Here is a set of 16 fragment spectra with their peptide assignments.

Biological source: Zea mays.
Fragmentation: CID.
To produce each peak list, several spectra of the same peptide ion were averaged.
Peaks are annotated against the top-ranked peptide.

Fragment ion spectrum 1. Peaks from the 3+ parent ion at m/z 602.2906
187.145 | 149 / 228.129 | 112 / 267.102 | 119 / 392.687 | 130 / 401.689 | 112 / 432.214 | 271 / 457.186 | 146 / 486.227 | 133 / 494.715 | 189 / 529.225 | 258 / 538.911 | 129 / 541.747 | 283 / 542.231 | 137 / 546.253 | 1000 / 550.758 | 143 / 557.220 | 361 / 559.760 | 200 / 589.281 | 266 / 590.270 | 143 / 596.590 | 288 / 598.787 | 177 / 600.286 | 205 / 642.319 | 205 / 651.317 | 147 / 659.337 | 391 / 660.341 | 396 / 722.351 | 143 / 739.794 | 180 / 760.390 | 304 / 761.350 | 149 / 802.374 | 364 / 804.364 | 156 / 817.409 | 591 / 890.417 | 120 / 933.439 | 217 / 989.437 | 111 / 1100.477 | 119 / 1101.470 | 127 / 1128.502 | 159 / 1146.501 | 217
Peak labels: 546.253: y5; 817.409: y8; 659.337: y6; 802.374: b7; 760.390: y7; 432.214: y4; 529.225: y5-NH3; 1146.501: b11; 600.286: y12-H2O²⁺; 642.319: y6-NH3; 559.760: y11²⁺; 494.715: b9²⁺; 1128.502: b11-H2O; 761.350: y15-NH3²⁺; 457.186: b4-H2O; 550.758: y11-H2O²⁺; 392.687: b7-H2O²⁺; 1101.470: y11-NH3; 267.102: b2; 1100.477: y11-H2O; 228.129: internal-IN; 401.689: b7²⁺
Peptide matches:
1. EHAHLVDADGTINEAGR (confidence 0.99)

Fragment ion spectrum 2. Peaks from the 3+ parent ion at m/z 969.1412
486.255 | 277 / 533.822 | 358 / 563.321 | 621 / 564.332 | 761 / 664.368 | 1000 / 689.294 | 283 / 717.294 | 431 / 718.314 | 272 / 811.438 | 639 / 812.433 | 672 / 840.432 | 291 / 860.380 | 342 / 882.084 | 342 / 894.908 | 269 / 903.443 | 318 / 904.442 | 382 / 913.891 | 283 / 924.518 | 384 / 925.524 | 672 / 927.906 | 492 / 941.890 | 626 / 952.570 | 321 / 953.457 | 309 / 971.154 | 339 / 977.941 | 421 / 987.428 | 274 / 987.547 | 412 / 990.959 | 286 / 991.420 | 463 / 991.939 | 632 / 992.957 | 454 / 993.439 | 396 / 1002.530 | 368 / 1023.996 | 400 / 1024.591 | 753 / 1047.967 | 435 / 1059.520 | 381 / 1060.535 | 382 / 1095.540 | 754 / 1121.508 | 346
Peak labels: 664.368: y6; 812.433: y7 13C; 811.438: y7; 941.890: b18²⁺; 563.321: y5; 991.420: b19²⁺; 1047.967: b20²⁺; 717.294: b6; 1023.996: y19²⁺; 924.518: y8; 1059.520: y20²⁺; 1121.508: b21²⁺; 903.443: y17²⁺; 689.294: a6; 987.428: b9; 894.908: y17-NH3²⁺
Peptide matches:
1. FDDPLEAAQLHGGC(cam)GAWGVLFTGLFAR (confidence 0.90)

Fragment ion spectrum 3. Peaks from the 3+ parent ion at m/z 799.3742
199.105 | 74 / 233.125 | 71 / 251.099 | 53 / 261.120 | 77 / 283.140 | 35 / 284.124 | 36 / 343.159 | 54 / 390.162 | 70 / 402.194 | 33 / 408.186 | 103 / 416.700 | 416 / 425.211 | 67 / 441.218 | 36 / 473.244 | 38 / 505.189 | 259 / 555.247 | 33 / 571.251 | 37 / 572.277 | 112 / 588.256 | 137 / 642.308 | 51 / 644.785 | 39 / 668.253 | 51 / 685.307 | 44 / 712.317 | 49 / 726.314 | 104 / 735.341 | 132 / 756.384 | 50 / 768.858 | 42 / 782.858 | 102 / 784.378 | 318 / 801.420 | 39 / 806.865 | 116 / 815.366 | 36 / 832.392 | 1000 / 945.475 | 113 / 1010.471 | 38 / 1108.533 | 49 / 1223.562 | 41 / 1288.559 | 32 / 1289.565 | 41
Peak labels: 832.392: y6; 416.700: y6²⁺; 784.378: b8; 505.189: internal-PEYD; 588.256: b6; 735.341: y5; 806.865: y12²⁺; 945.475: y7; 572.277: y4; 726.314: b13²⁺; 408.186: y3-NH3; 782.858: b14²⁺; 261.120: internal-PY; 233.125: internal-PY-CO; 390.162: internal-PEY; 425.211: y3; 343.159: b7²⁺; 251.099: internal-YS; 668.253: internal-PEYDY; 756.384: a8; 1108.533: y8; 685.307: b7; 1289.565: b12 13C; 1223.562: y9; 644.785: b12²⁺; 473.244: y7²⁺; 1010.471: b10; 571.251: internal-PYFY; 441.218: b9²⁺; 284.124: internal-GEP; 815.366: y6-NH3; 555.247: y4-NH3; 402.194: b4; 1288.559: b12
Peptide matches:
1. GKESGEPVPEYDYLPYFYSR (confidence 0.99)

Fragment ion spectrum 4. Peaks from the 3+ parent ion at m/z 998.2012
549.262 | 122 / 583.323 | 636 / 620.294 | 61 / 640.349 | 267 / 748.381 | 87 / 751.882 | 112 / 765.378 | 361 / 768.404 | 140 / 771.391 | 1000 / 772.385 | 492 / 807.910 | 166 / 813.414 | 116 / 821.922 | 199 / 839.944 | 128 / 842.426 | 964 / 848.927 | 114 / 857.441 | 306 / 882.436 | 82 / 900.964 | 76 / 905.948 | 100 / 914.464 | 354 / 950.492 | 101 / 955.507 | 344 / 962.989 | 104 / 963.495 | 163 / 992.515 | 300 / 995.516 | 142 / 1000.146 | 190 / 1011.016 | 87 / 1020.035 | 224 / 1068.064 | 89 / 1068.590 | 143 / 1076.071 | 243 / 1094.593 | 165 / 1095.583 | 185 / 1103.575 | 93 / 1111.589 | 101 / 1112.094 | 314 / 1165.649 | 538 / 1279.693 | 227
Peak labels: 771.391: y7; 842.426: y8; 583.323: y11²⁺; 1165.649: y11; 772.385: y7 13C; 765.378: b14²⁺; 914.464: b17²⁺; 955.507: y9; 857.441: b16²⁺; 992.515: p-NH3³⁺; 640.349: y12²⁺; 1076.071: b20²⁺; 1279.693: y12; 821.922: b15²⁺; 1095.583: b9 13C; 1094.593: b9; 963.495: b18²⁺ 13C; 1068.590: y10; 995.516: b8; 768.404: b6; 839.944: y17²⁺; 813.414: b15-NH3²⁺; 848.927: b16-NH3²⁺; 962.989: b18²⁺; 1111.589: b21²⁺; 905.948: b17-NH3²⁺; 1011.016: b19-NH3²⁺; 882.436: b7
Peptide matches:
1. FLHEQLNLVGYSGALANPLIAPEDALAR (confidence 0.90)

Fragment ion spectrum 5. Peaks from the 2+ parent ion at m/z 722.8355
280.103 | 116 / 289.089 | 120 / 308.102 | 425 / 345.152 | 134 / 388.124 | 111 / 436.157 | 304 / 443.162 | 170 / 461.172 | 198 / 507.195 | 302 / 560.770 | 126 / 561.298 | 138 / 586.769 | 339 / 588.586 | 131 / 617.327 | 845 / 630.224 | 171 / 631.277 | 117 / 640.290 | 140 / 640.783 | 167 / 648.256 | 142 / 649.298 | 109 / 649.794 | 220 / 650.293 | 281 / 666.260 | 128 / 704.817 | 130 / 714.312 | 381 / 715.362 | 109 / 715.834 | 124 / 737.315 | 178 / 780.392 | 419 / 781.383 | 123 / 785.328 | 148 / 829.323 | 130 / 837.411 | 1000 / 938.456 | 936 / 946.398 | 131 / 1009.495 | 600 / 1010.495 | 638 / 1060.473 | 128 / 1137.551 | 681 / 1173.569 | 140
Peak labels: 837.411: y8; 938.456: y9; 617.327: y6; 1137.551: y11; 1010.495: y10 13C; 1009.495: y10; 308.102: b2; 780.392: y7; 714.312: p-NH3²⁺; 436.157: b3; 507.195: b4; 461.172: internal-C(cam)QAT; 640.783: y12-NH3²⁺; 640.290: y12-H2O²⁺; 560.770: y11-NH3²⁺; 781.383: y7 13C; 289.089: internal-C(cam)Q; 649.298: y12²⁺
Peptide matches:
1. FC(cam)QATGYGGTVQR (confidence 0.99)

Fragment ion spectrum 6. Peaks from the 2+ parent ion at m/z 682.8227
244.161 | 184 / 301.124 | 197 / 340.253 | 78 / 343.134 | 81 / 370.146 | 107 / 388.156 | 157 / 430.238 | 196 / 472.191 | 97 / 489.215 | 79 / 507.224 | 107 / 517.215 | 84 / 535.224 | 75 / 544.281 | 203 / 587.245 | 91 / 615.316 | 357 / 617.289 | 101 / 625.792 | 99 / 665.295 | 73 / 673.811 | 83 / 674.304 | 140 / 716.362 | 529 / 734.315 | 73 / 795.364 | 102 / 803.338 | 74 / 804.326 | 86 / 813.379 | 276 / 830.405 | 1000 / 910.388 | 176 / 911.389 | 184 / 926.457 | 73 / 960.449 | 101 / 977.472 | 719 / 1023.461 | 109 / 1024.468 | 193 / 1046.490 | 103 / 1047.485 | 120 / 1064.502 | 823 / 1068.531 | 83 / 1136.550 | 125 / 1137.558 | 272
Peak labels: 830.405: y7; 1064.502: y9; 977.472: y8; 716.362: y6; 615.316: y5; 813.379: y7-NH3; 544.281: y4; 301.124: b3; 430.238: y3; 244.161: y2; 388.156: b4; 674.304: p-NH3²⁺; 1047.485: y9-H2O 13C; 370.146: b4-H2O; 507.224: a5; 1046.490: y9-H2O; 960.449: y8-NH3; 625.792: y10²⁺; 804.326: b8-NH3; 517.215: b5-H2O; 673.811: p-H2O²⁺; 535.224: b5; 803.338: b8-H2O
Peptide matches:
1. GGWSFNTANWPK (confidence 0.99)

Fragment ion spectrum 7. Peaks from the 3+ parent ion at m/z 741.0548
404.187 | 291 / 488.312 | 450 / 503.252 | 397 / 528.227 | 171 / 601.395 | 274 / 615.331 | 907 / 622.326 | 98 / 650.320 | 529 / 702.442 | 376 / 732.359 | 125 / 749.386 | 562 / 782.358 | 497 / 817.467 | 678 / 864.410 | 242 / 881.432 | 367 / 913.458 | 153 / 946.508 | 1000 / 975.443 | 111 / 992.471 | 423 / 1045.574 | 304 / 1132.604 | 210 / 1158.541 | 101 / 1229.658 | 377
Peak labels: 946.508: y8; 615.331: y11²⁺; 817.467: y7; 749.386: b6; 650.320: b5; 488.312: y4; 992.471: b8; 503.252: b4; 1229.658: y11; 702.442: y6; 1045.574: y9; 404.187: b3; 601.395: y5; 864.410: b7; 1132.604: y10; 528.227: internal-PSVED; 732.359: b6-NH3; 975.443: b8-NH3; 1158.541: b10-H2O; 622.326: a5
Peptide matches:
1. FQQVFVDQPSVEDTISILR (confidence 0.99)

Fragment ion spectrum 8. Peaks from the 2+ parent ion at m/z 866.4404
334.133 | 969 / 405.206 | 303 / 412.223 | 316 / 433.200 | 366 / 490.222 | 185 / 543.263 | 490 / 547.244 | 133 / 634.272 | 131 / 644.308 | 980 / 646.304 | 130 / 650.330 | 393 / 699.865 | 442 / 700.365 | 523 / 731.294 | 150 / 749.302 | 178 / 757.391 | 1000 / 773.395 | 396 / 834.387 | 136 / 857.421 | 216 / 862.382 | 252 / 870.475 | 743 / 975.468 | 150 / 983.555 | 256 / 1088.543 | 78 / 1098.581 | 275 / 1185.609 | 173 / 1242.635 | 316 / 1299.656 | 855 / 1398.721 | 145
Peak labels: 757.391: y6; 644.308: y5; 334.133: b3; 1299.656: y12; 870.475: y7; 700.365: y13²⁺ 13C; 543.263: y4; 699.865: y13²⁺; 773.395: y14²⁺; 650.330: y12²⁺; 433.200: b4; 1242.635: y11; 412.223: y3; 405.206: a4; 1098.581: y9; 983.555: y8; 862.382: b9; 857.421: p-H2O²⁺; 490.222: b5; 749.302: b8; 1185.609: y10; 731.294: b8-H2O; 975.468: b10; 1398.721: y13; 834.387: a9; 547.244: b6; 634.272: b7; 1088.543: b11
Peptide matches:
1. GEFVGGSDIILTMHQK (confidence 0.99)

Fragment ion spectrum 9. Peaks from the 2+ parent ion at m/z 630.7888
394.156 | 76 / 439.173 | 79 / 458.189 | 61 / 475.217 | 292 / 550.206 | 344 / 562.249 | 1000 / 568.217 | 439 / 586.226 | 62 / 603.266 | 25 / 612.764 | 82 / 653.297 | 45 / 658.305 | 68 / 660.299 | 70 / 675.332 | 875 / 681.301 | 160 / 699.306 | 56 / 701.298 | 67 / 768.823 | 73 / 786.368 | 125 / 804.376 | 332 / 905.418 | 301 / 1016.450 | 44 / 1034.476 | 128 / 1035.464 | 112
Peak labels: 562.249: y5; 675.332: y6; 568.217: b5-H2O; 804.376: y7; 905.418: y8; 475.217: y4; 681.301: b6-H2O; 439.173: b4-H2O; 658.305: y6-NH3; 586.226: b5; 458.189: y4-NH3; 699.306: b6; 1016.450: y9-H2O
Peptide matches:
1. EPETEISQDGR (confidence 0.99)

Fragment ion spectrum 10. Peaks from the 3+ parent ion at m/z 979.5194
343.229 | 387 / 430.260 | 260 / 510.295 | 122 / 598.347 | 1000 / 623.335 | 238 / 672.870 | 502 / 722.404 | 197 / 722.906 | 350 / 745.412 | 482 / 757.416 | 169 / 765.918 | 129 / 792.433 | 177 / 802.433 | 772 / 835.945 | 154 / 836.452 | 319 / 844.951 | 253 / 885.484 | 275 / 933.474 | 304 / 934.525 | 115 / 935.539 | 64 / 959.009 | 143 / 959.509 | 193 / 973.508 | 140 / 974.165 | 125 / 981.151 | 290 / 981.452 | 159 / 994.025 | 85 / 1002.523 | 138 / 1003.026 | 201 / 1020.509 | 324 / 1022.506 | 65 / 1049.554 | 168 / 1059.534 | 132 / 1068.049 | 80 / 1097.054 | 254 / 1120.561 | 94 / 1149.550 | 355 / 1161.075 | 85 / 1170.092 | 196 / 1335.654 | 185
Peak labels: 598.347: y6; 802.433: y8; 672.870: b13²⁺; 745.412: y7; 343.229: y3; 1149.550: y11; 1020.509: y10; 933.474: y9; 885.484: b18-H2O²⁺; 430.260: y4; 844.951: b17²⁺; 623.335: b12²⁺; 1003.026: b20²⁺ 13C; 722.404: b14²⁺; 1170.092: b23²⁺; 959.509: b19²⁺ 13C; 1335.654: y13; 792.433: b16-H2O²⁺; 1049.554: b10; 835.945: b17-H2O²⁺; 959.009: b19²⁺; 973.508: p-H2O³⁺; 1002.523: b20²⁺; 765.918: b15²⁺; 934.525: b9; 1161.075: b23-H2O²⁺; 1068.049: b21²⁺; 935.539: b9 13C
Peptide matches:
1. GATIHIVEIDPVVVSASVESMGFPASPVK (confidence 0.99)

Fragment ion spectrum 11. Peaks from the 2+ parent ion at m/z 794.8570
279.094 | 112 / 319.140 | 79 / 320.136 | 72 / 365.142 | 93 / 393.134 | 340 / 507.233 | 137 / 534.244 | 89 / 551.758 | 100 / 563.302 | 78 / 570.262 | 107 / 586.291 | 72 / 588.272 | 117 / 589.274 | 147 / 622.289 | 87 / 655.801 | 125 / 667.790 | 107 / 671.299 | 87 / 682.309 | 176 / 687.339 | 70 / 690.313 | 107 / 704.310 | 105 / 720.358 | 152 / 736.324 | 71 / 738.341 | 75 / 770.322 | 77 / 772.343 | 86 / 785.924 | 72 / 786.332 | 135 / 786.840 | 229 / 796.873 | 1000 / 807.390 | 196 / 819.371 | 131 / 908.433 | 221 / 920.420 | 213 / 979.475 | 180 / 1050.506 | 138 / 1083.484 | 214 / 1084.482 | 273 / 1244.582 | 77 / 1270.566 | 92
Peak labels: 393.134: b3; 1084.482: y8 13C; 786.840: p-NH3²⁺ 13C; 1083.484: y8; 920.420: y7; 682.309: y5; 786.332: p-NH3²⁺; 819.371: y6; 655.801: y10²⁺; 279.094: b2; 704.310: b11²⁺; 365.142: a3; 1270.566: b10; 319.140: y2; 770.322: b6
Peptide matches:
1. DYNIYTHSYLHY (confidence 0.99)

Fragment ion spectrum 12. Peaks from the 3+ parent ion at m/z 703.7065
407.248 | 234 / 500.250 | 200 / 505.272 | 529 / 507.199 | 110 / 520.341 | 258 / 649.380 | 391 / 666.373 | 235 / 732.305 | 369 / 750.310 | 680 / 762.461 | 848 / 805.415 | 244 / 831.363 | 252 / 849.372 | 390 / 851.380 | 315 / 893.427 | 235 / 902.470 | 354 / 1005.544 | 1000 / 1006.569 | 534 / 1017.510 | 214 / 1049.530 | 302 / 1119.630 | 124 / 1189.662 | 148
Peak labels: 1005.544: y8; 762.461: y6; 750.310: b7; 649.380: y5; 849.372: b8; 732.305: b7-H2O; 520.341: y4; 831.363: b8-H2O; 1189.662: y10
Peptide matches:
1. FMNNVGSVAALNELEILFK (confidence 0.90)

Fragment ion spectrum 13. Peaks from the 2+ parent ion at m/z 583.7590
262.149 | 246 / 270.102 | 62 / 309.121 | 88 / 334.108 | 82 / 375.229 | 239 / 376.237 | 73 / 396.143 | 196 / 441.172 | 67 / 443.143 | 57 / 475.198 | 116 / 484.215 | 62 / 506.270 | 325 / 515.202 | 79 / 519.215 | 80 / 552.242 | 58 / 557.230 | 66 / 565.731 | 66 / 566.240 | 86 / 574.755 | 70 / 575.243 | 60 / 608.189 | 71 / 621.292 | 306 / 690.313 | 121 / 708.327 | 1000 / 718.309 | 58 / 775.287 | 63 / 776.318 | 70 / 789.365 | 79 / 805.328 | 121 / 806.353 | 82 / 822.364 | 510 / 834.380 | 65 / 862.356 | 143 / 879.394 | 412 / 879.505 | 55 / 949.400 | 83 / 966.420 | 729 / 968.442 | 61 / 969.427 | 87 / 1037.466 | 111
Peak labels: 708.327: y6; 966.420: y9; 822.364: y7; 879.394: y8; 506.270: y4; 621.292: y5; 262.149: y2; 375.229: y3; 862.356: y8-NH3; 805.328: y7-NH3; 690.313: y6-H2O; 475.198: y9-NH3²⁺; 1037.466: y10; 949.400: y9-NH3; 334.108: internal-SDM; 376.237: y3 13C; 574.755: p-H2O²⁺; 441.172: b5-H2O; 270.102: b3-H2O; 575.243: p-NH3²⁺
Peptide matches:
1. EASGNSDMISR (confidence 0.99)

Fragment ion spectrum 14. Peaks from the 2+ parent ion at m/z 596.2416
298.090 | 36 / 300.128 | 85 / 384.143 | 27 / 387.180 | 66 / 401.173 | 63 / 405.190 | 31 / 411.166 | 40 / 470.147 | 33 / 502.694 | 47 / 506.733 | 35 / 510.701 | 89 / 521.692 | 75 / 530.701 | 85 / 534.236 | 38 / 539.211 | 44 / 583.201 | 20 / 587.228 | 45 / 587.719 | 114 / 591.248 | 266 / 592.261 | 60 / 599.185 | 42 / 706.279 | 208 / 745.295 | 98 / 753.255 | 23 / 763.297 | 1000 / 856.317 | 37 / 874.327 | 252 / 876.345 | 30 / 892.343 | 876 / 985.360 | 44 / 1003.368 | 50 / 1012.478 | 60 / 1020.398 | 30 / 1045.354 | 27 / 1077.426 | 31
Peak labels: 763.297: y7; 892.343: y8; 591.248: y5; 874.327: y8-H2O; 706.279: y6; 587.719: p-NH3²⁺; 745.295: y7-H2O; 510.701: y9²⁺; 530.701: y10-NH3²⁺; 300.128: b4; 387.180: y3-H2O; 592.261: y5 13C; 1003.368: y9-NH3; 587.228: p-H2O²⁺; 539.211: y10²⁺; 534.236: y4; 1077.426: y10; 405.190: y3; 1020.398: y9; 1045.354: b11; 583.201: b7-H2O
Peptide matches:
1. GGGQEGDGEEEK (confidence 0.99)

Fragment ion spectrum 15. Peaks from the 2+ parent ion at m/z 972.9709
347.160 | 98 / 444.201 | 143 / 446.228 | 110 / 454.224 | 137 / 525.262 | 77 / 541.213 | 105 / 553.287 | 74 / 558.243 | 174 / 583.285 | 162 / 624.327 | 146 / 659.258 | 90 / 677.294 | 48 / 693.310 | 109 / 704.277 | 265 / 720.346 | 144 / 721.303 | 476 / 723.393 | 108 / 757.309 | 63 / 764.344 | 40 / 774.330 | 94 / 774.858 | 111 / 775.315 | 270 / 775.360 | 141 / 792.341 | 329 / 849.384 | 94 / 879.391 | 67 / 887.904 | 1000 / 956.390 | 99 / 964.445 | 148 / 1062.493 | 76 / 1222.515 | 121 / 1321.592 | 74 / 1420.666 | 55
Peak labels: 887.904: y16²⁺; 583.285: y5; 964.445: p-NH3²⁺; 624.327: b7; 720.346: y6; 775.360: y14²⁺ 13C; 454.224: b5; 1222.515: y10; 774.858: y14²⁺; 446.228: y4; 723.393: b8; 347.160: y3; 849.384: y7; 525.262: b6; 1062.493: y9; 553.287: internal-PEGAVV; 1321.592: y11; 879.391: y16-NH3²⁺; 1420.666: y12
Peptide matches:
1. GIPEGAVVC(cam)NVEHHVGDR (confidence 0.99)

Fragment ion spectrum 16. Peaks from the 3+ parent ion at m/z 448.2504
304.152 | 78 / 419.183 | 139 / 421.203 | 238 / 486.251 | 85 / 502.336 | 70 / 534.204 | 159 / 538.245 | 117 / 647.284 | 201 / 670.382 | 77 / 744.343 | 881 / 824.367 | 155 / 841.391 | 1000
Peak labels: 841.391: y7; 744.343: y6; 421.203: y7²⁺; 647.284: y5; 534.204: y4; 824.367: y7-NH3; 419.183: y3; 538.245: internal-PPLDD; 304.152: y2; 502.336: b4
Peptide matches:
1. FILKPPLDDER (confidence 0.99)